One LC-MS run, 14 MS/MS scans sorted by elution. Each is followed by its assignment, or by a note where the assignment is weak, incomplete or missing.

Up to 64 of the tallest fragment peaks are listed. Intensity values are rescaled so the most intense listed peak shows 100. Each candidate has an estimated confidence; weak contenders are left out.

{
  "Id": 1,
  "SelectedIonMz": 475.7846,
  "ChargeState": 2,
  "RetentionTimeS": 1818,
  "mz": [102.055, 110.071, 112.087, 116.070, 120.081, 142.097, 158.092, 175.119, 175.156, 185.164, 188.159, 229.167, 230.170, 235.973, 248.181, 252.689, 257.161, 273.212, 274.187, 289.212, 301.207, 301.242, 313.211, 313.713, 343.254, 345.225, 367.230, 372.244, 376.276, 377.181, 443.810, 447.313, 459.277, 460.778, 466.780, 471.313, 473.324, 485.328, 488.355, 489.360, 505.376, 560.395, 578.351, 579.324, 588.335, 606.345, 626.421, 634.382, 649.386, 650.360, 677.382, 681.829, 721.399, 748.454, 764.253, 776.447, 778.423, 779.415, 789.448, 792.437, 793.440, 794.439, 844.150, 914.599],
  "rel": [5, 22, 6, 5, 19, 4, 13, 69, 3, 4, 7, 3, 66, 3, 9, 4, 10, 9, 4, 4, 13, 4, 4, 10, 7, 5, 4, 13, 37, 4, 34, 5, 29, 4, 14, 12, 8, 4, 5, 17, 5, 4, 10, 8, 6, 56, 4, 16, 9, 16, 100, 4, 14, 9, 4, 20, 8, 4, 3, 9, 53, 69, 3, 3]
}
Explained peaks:
y_1 +R	175.119
y_2 +V	274.187
y_3 +A	345.225
y_5 +SF	579.324
y_6 +A	650.360
b_1 +(+229.16)-A	301.207
b_2 +A	372.244
b_3 +S	459.277
b_4 +F	606.345
b_5 +A	677.382
b_6 +V	776.447
y_1-NH3	158.092
y_2-NH3	257.161
b_4-H2O	588.335
a_1	273.212
a_4	578.351
a_5	649.386
a_6	748.454
precursor-H2O++	466.780
ASFA internal	377.181
imm R-NH3	112.087
imm F	120.081
whole tag	230.170
Best match: (+229.16)-AASFAVR (very high)
Calculated monoisotopic mass: 949.5548 Da; Cleavages seen: 6 of 6; Stretches of unproven order: none

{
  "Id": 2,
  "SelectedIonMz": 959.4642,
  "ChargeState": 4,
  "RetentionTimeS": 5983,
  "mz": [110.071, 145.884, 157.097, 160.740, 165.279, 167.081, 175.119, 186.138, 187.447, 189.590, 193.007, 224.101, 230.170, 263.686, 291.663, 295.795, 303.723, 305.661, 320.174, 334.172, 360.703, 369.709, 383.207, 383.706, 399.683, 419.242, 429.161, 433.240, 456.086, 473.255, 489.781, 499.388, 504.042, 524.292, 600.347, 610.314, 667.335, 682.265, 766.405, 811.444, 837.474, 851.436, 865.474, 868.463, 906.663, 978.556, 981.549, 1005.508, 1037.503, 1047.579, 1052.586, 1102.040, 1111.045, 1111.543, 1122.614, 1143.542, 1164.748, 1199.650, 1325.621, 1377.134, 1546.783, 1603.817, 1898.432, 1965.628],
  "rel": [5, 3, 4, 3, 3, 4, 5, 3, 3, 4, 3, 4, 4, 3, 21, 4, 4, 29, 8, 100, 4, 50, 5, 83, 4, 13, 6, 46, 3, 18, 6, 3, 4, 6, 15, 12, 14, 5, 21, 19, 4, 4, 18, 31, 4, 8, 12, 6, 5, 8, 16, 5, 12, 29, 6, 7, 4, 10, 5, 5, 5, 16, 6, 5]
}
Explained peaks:
y_1 +R	175.119
y_5	600.347
y_7 +PN	811.444
y_8 +G	868.463
y_9 +L	981.549
y_10 +A	1052.586
y_11 +F	1199.650
y_15	1603.817
b_2 +(+229.16)-QD	473.255
b_3 +H	610.314
b_3++	305.661
b_4 +G	667.335
b_4++	334.172
b_5 +V	766.405
b_5++	383.706
b_6 +V	865.474
b_6++	433.240
b_7 +I	978.556
b_7++	489.781
b_9 +SG	1122.614
y_8-NH3	851.436
b_8-H2O	1047.579
b_8-H2O++	524.292
a_6	837.474
GV internal	157.097
PSED internal	429.161
imm H	110.071
whole tag	230.170
Best match: (+229.16)-QDHGVVISGPSEDPDM(+15.99)AGGHGPYSFALGPNPTVQR (high)
Calculated monoisotopic mass: 3833.8270 Da; Cleavages seen: 15 of 34; Stretches of unproven order: Q1-D2, S8-G9, P10-H20, G21-S24, P29-N30, P31-Q34

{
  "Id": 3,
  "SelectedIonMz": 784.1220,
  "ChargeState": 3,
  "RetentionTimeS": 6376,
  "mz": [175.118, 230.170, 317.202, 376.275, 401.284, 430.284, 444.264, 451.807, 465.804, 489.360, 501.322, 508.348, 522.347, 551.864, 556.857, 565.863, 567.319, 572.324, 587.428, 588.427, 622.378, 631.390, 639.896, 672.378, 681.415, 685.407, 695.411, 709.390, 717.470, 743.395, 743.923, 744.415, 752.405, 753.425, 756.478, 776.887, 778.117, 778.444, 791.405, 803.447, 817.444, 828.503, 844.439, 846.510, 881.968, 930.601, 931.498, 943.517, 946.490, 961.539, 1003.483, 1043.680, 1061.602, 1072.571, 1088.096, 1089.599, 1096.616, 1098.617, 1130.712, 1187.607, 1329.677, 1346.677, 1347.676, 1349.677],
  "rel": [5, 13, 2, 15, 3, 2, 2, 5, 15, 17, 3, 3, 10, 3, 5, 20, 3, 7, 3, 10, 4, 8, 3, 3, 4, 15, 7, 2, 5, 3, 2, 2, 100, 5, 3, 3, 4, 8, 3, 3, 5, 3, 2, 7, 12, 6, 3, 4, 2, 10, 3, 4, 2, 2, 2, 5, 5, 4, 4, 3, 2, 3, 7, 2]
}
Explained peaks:
y_1 +K(+229.16)	376.275
y_2 +I	489.360
y_3 +V	588.427
y_4 +E	717.470
y_5 +E	846.510
y_6 +D	961.539
y_7 +Q	1089.599
b_1 +(+229.16)-K(+229.16)	587.428
b_3++ +LT	401.284
b_4 +E	930.601
b_4++	465.804
b_5 +L	1043.680
b_5++	522.347
b_6 +S	1130.712
b_6++	565.863
b_8++ +MQ	695.411
b_10++ +DE	817.444
b_11++ +E	881.968
b_12++ +V	931.498
y_5-H2O	828.503
y_7-NH3	1072.571
b_6-H2O++	556.857
b_7-H2O++	622.378
b_9-H2O++	743.923
b_9-NH3++	744.415
precursor-H2O+++	778.117
precursor-NH3+++	778.444
whole tag	230.170
Best match: (+229.16)-K(+229.16)LTELSMQDEEVIK(+229.16) (very high)
Calculated monoisotopic mass: 2349.3434 Da; Cleavages seen: 12 of 13; Stretches of unproven order: L2-T3

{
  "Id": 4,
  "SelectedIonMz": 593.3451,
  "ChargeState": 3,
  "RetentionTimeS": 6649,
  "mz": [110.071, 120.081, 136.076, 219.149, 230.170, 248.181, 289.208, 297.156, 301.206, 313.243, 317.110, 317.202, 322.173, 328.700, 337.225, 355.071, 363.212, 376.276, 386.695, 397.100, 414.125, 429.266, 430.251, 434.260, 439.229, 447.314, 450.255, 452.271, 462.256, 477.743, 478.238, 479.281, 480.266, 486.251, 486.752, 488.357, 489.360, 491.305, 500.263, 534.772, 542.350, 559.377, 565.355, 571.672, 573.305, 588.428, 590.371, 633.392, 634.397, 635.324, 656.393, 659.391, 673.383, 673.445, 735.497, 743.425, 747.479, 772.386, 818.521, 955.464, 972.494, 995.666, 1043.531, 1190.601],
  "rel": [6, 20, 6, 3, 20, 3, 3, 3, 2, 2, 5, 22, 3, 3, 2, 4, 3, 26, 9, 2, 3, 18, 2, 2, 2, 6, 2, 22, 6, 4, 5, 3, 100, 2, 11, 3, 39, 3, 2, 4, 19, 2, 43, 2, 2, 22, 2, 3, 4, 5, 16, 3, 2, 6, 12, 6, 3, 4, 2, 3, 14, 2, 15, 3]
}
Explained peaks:
y_1 +K(+229.16)	376.276
y_2 +L	489.360
y_3 +V	588.428
y_4 +F	735.497
b_1 +(+229.16)-A	301.206
b_3 +GA	429.266
b_4 +L	542.350
b_5 +N	656.393
b_6 +S	743.425
b_8 +ND	972.494
b_9 +A	1043.531
b_10 +F	1190.601
b_8-NH3	955.464
SND internal	317.110
imm F	120.081
whole tag	230.170
Best match: (+229.16)-AGALNSNDAFVLK(+229.16) (very high)
Calculated monoisotopic mass: 1777.0140 Da; Cleavages seen: 10 of 12; Stretches of unproven order: G2-A3, N7-D8

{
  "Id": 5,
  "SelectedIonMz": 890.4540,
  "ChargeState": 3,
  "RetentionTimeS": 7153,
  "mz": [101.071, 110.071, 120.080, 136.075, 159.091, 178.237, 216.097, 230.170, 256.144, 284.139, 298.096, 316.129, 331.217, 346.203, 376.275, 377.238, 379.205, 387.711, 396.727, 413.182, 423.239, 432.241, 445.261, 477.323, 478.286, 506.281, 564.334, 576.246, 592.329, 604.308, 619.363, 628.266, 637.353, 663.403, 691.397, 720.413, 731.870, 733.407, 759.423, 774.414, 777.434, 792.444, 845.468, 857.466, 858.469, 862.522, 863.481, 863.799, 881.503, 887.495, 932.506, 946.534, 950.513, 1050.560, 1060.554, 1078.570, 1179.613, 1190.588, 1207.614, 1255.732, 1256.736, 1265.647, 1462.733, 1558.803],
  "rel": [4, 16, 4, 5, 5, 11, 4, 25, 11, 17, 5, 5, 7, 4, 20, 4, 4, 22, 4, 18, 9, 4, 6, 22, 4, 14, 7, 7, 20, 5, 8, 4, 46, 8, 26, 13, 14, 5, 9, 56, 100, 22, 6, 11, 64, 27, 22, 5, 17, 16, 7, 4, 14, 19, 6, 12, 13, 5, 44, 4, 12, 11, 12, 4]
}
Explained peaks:
y_1 +K(+229.16)	376.275
y_2 +T	477.323
y_3 +C(+57.02)	637.353
y_4 +H	774.414
y_4++	387.711
y_5 +I	887.495
y_6 +Y	1050.560
y_9 +PWE	1462.733
y_9++	731.870
b_1 +(+229.16)-T	331.217
b_2 +N	445.261
b_3 +F	592.329
b_4 +V	691.397
b_5 +T	792.444
b_6 +A	863.481
b_7 +S	950.513
b_8 +Q	1078.570
b_9 +E	1207.614
b_6-H2O	845.468
b_7-H2O	932.506
b_8-H2O	1060.554
b_9-NH3	1190.588
a_3	564.334
a_4	663.403
a_9	1179.613
SQ internal	216.097
PW-CO internal	256.144
PW internal	284.139
HC(+57.02) internal	298.096
WE internal	316.129
EPW internal	413.182
PWEY internal	576.246
imm Q	101.071
imm H	110.071
imm F	120.080
imm Y	136.075
imm W	159.091
whole tag	230.170
Best match: (+229.16)-TNFVTASQEPWEYIHC(+57.02)TK(+229.16) (very high)
Calculated monoisotopic mass: 2668.3361 Da; Cleavages seen: 15 of 17; Stretches of unproven order: P10-E12

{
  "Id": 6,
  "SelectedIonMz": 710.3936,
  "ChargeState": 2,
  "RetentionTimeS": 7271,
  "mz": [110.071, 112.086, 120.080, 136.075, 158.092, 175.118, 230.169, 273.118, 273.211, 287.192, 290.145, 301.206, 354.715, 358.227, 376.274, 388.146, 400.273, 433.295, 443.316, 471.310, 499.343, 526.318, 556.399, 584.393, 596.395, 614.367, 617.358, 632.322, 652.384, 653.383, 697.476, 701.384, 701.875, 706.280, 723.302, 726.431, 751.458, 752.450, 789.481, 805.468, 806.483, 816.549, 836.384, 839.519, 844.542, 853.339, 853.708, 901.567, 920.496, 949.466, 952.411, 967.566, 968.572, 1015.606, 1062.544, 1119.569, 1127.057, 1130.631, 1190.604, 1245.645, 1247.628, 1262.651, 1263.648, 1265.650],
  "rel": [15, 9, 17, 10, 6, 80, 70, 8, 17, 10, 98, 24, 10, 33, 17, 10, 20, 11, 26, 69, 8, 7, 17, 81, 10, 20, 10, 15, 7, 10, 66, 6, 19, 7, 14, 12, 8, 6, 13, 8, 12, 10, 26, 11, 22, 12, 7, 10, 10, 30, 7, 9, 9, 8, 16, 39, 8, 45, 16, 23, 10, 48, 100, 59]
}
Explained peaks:
y_1 +R	175.118
y_2 +D	290.145
y_6	723.302
y_7 +L	836.384
y_8 +I	949.466
y_9 +L	1062.544
y_10 +G	1119.569
b_1 +(+229.16)-A	301.206
b_2 +G	358.227
b_3 +L	471.310
b_4 +I	584.393
b_5 +L	697.476
b_6 +F	844.542
b_7 +G	901.567
b_8 +N	1015.606
b_9 +D	1130.631
y_1-NH3	158.092
y_2-NH3	273.118
y_3-NH3	388.146
y_6-NH3	706.280
a_1	273.211
a_3	443.316
a_4	556.399
a_6	816.549
precursor-H2O++	701.384
precursor-NH3++	701.875
imm R-NH3	112.086
imm F	120.080
whole tag	230.169
Best match: (+229.16)-AGLILFGNDDR (very high)
Calculated monoisotopic mass: 1418.7721 Da; Cleavages seen: 10 of 10; Stretches of unproven order: none

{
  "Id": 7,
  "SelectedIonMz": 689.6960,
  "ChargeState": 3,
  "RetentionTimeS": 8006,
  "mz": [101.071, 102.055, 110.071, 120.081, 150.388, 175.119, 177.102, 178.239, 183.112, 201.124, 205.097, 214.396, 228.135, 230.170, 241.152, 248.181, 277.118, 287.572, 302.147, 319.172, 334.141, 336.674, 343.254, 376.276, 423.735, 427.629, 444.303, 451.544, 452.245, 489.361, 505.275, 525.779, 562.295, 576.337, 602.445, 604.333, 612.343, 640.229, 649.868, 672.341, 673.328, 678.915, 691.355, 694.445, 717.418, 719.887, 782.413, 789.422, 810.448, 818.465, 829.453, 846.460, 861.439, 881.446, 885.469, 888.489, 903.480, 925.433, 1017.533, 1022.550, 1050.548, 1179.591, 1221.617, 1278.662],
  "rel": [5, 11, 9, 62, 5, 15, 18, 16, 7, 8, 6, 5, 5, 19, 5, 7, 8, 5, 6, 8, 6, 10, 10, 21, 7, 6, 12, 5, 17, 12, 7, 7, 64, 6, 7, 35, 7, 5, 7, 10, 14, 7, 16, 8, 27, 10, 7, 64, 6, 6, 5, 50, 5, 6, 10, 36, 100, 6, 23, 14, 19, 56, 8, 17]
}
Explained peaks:
y_1 +R	175.119
y_3 +GS	319.172
y_5 +SV	505.275
y_6 +G	562.295
y_8 +VQ	789.422
y_9 +V	888.489
y_10 +E	1017.533
y_12 +GF	1221.617
b_1 +(+229.16)-I	343.254
b_2 +T	444.303
b_3 +C(+57.02)	604.333
b_4 +L	717.418
b_5 +E	846.460
b_6 +G	903.480
b_7 +F	1050.548
b_8 +E	1179.591
b_9 +V	1278.662
y_3-NH3	302.147
y_7-H2O	672.341
y_7-NH3	673.328
y_7-H2O++	336.674
b_6-H2O	885.469
a_3	576.337
a_5	818.465
a_7	1022.550
GF-CO internal	177.102
GF internal	205.097
VQ internal	228.135
FE internal	277.118
EGF internal	334.141
imm Q	101.071
imm E	102.055
imm F	120.081
whole tag	230.170
Best match: (+229.16)-ITC(+57.02)LEGFEVVQGSVGSR (very high)
Calculated monoisotopic mass: 2066.0669 Da; Cleavages seen: 13 of 16; Stretches of unproven order: V10-Q11, S13-V14, G15-S16

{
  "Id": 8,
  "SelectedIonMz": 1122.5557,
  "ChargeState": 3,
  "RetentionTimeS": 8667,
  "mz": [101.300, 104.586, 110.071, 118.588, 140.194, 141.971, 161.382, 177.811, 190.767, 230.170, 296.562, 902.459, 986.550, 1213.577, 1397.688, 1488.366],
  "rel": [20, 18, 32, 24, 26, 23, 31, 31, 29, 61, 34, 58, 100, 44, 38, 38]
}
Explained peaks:
y_7	986.550
b_8	1213.577
b_10 +AI	1397.688
imm H	110.071
whole tag	230.170
Best match: (+229.16)-LFATDEC(+57.02)FAIC(+57.02)NQALQMHGGYGYLK(+229.16) (low)

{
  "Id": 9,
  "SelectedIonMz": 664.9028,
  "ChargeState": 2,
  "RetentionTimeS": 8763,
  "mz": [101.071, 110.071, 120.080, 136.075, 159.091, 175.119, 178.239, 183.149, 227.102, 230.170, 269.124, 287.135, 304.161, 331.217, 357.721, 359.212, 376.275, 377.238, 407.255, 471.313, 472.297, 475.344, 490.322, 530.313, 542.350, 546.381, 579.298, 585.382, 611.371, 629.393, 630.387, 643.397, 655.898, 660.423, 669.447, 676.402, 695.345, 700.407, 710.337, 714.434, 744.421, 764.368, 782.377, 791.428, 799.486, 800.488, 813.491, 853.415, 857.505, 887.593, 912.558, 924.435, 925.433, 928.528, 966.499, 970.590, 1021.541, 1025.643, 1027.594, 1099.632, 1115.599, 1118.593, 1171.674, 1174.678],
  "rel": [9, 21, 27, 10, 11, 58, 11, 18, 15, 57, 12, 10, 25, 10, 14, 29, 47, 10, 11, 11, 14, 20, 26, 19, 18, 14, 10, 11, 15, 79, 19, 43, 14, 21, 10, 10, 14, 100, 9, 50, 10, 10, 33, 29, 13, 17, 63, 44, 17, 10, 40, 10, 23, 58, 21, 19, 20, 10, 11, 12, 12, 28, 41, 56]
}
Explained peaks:
y_1 +R	175.119
y_2 +E	304.161
y_5 +LVL	629.393
y_6 +D	744.421
y_7 +I	857.505
y_8 +I	970.590
b_1 +(+229.16)-E	359.212
b_2 +I	472.297
b_3 +I	585.382
b_4 +D	700.407
b_5 +L	813.491
b_6 +V	912.558
b_7 +L	1025.643
y_2-NH3	287.135
a_1	331.217
precursor-H2O++	655.898
whole tag	230.170
Best match: (+229.16)-EIIDLVLER (very high)
Calculated monoisotopic mass: 1327.7914 Da; Cleavages seen: 8 of 8; Stretches of unproven order: none
Another precursor seems to contribute: (+229.16)-ATAGLAVDVIASSFGQTR, 3+, precursor 665.04. Ions: b_4 530.313, b_5 643.397, y_6 695.345, b_6 714.434, y_7 782.377, y_8 853.415, b_8 928.528, y_9 966.499, b_9 1027.594

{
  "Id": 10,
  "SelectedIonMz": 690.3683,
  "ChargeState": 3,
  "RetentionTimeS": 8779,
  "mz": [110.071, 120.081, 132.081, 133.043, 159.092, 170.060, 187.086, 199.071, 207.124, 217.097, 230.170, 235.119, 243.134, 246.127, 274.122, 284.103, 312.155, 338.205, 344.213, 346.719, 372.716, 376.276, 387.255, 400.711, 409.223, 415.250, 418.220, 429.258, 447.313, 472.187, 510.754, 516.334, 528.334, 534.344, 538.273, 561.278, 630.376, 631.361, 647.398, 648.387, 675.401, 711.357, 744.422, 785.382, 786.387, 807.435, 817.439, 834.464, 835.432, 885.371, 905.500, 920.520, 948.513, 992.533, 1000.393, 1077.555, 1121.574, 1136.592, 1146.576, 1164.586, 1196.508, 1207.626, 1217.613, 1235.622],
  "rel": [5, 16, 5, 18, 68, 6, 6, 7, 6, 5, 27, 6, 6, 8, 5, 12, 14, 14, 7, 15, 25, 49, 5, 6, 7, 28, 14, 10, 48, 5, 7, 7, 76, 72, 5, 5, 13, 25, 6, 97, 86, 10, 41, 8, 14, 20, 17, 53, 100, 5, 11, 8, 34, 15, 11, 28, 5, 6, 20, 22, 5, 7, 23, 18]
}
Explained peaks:
y_1 +K(+229.16)	376.276
y_2 +A	447.313
y_3 +S	534.344
y_4 +N	648.387
y_5 +W	834.464
y_6 +A	905.500
y_7 +S	992.533
y_8 +E	1121.574
b_1 +(+229.16)-N	344.213
b_2 +A	415.250
b_3 +L	528.334
b_4 +F	675.401
b_5 +C(+57.02)	835.432
b_6 +L	948.513
b_7 +E	1077.555
b_8 +S	1164.586
b_9 +A	1235.622
y_3-H2O	516.334
y_4-H2O	630.376
y_4-NH3	631.361
y_5-NH3	817.439
y_5-NH3++	409.223
b_8-H2O	1146.576
b_9-H2O	1217.613
a_2	387.255
a_5	807.435
a_6	920.520
a_8	1136.592
a_9	1207.626
LE internal	243.134
C(+57.02)L-CO internal	246.127
C(+57.02)L internal	274.122
imm F	120.081
imm C(cam)	133.043
imm W	159.092
whole tag	230.170
Best match: (+229.16)-NALFC(+57.02)LESAWNSAK(+229.16) (very high)
Calculated monoisotopic mass: 2068.0817 Da; Cleavages seen: 13 of 13; Stretches of unproven order: none

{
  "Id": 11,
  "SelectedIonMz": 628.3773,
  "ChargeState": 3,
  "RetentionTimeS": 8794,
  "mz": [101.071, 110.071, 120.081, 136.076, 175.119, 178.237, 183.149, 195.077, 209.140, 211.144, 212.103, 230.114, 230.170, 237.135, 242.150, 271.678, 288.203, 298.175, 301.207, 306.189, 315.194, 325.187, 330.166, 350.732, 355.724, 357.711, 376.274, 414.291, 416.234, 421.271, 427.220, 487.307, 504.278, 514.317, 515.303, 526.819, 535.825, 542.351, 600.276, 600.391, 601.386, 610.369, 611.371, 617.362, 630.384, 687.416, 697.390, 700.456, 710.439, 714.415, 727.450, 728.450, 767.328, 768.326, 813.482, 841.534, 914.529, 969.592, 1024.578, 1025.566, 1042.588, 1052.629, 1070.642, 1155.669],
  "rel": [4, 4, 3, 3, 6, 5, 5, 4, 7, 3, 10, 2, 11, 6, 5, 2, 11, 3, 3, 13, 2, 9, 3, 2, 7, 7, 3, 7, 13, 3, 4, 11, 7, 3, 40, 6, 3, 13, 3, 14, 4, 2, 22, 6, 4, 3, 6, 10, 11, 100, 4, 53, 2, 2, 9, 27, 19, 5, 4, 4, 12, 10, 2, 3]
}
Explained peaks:
y_1 +R	175.119
y_2 +L	288.203
y_4 +SE	504.278
y_5 +L	617.362
y_6 +P	714.415
y_6++	357.711
y_7 +V	813.482
y_8 +T	914.529
y_9 +Q	1042.588
y_10 +L	1155.669
b_1 +(+229.16)-A	301.207
b_2 +L	414.291
b_3 +Q	542.351
b_5 +SV	728.450
b_6 +L	841.534
b_7 +Q	969.592
b_8 +T	1070.642
y_6-NH3	697.390
y_9-H2O	1024.578
y_9-NH3	1025.566
b_4-H2O	611.371
b_5-H2O	710.439
b_8-H2O	1052.629
a_5	700.456
PL-CO internal	183.149
PL internal	211.144
QT-H2O internal	212.103
QT internal	230.114
LQ internal	242.150
TVP internal	298.175
LSE internal	330.166
PLSE internal	427.220
imm Q	101.071
whole tag	230.170
Best match: (+229.16)-ALQSVLQTVPLSELR (very high)
Calculated monoisotopic mass: 1882.1091 Da; Cleavages seen: 12 of 14; Stretches of unproven order: S4-V5, S12-E13

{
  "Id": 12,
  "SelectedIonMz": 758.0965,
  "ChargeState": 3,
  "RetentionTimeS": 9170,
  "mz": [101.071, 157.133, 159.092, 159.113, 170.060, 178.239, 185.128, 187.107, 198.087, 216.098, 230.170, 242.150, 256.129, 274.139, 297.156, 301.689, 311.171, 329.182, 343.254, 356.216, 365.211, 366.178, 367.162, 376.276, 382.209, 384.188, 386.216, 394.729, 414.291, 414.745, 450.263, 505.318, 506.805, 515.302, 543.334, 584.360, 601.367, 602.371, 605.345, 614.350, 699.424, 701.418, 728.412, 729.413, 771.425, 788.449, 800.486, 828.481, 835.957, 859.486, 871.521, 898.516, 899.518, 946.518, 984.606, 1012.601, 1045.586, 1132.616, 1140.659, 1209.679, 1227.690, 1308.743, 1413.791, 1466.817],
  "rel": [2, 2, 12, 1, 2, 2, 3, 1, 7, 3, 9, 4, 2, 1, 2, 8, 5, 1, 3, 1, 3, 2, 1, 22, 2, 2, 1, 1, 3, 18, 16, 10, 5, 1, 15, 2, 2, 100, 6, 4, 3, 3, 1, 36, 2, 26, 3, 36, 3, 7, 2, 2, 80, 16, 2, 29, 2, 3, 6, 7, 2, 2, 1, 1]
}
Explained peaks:
y_1 +K(+229.16)	376.276
y_2 +E	505.318
y_3 +P	602.371
y_3++	301.689
y_4 +W	788.449
y_4++	394.729
y_5 +A	859.486
y_6 +S	946.518
y_7 +V	1045.586
y_8 +S	1132.616
b_1 +(+229.16)-L	343.254
b_2 +A	414.291
b_3 +E	543.334
b_4 +W	729.413
b_5 +V	828.481
b_6 +A	899.518
b_7 +I	1012.601
b_8 +Q	1140.659
b_9 +S	1227.690
b_11 +VS	1413.791
y_3-H2O	584.360
y_4-NH3	771.425
y_4-NH3++	386.216
b_9-H2O	1209.679
b_10-H2O	1308.743
b_12-H2O	1466.817
a_4	701.418
a_5	800.486
a_6	871.521
a_7	984.606
AI-CO internal	157.133
SV-CO internal	159.113
AI internal	185.128
SV internal	187.107
QS-H2O internal	198.087
QS internal	216.098
IQ internal	242.150
SVS-H2O internal	256.129
SVS internal	274.139
IQS-H2O internal	311.171
IQS internal	329.182
imm Q	101.071
imm W	159.092
whole tag	230.170
Best match: (+229.16)-LAEWVAIQSVSAWPEK(+229.16) (very high)
Calculated monoisotopic mass: 2271.2669 Da; Cleavages seen: 15 of 15; Stretches of unproven order: none

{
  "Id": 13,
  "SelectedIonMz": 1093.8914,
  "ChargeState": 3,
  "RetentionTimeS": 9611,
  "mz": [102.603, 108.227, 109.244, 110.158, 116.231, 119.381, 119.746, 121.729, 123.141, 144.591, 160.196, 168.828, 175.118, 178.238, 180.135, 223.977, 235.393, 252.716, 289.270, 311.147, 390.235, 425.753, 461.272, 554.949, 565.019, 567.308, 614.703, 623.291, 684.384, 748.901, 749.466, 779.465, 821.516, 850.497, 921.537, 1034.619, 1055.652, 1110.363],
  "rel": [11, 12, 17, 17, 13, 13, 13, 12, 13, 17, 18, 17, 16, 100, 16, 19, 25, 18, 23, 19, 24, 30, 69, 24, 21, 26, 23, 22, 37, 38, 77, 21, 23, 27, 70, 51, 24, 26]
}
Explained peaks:
y_1 +R	175.118
y_7	749.466
b_3 +(+229.16)-HEA	567.308
b_5 +VL	779.465
b_5++	390.235
b_6 +A	850.497
b_6++	425.753
b_7 +A	921.537
b_7++	461.272
b_8 +L	1034.619
b_11++ +FGE	684.384
b_12++ +E	748.901
Best match: (+229.16)-HEAVLAALFGEEVMEEMSEQAPGPLPLR (high)
Calculated monoisotopic mass: 3278.6518 Da; Cleavages seen: 9 of 27; Stretches of unproven order: H1-A3, V4-L5, F9-E11, V13-A21, P22-L27

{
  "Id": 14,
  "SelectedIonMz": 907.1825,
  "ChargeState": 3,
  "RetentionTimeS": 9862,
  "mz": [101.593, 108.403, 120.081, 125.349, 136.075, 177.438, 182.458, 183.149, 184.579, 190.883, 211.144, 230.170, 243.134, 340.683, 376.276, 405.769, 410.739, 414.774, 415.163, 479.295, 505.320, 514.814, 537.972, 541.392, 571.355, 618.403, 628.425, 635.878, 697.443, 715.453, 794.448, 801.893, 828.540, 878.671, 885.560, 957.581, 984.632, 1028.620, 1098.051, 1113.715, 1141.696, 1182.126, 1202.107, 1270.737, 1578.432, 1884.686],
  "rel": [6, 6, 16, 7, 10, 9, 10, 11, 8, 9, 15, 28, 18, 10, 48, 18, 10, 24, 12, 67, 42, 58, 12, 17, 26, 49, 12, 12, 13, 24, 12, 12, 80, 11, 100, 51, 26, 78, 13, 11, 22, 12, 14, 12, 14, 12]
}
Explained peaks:
y_1 +K(+229.16)	376.276
y_2 +E	505.320
y_3 +I	618.403
y_5++ +PI	414.774
y_6 +G	885.560
y_7 +V	984.632
b_3 +(+229.16)-LVV	541.392
b_4 +S	628.425
b_5 +S	715.453
b_6 +L	828.540
b_7 +E	957.581
b_8 +A	1028.620
b_9 +L	1141.696
b_10 +E	1270.737
y_5-H2O++	405.769
b_5-H2O	697.443
a_9	1113.715
PI-CO internal	183.149
PI internal	211.144
LE internal	243.134
imm F	120.081
whole tag	230.170
Best match: (+229.16)-LVVSSLEALESC(+57.02)FAVGPIIEK(+229.16) (very high)
Calculated monoisotopic mass: 2718.5283 Da; Cleavages seen: 14 of 20; Stretches of unproven order: L1-V3, S11-A14, P17-I18

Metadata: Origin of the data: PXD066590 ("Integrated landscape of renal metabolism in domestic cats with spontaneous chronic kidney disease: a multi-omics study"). Sample origin: Felis catus. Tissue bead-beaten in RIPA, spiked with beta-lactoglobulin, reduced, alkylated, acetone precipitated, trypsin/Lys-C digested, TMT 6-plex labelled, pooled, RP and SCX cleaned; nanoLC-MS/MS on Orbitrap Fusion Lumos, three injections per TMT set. Conditions of this sample: material: kidney medulla. Enzymatic digestion was performed using trypsin. Mass spectrometer used: Orbitrap Fusion Lumos.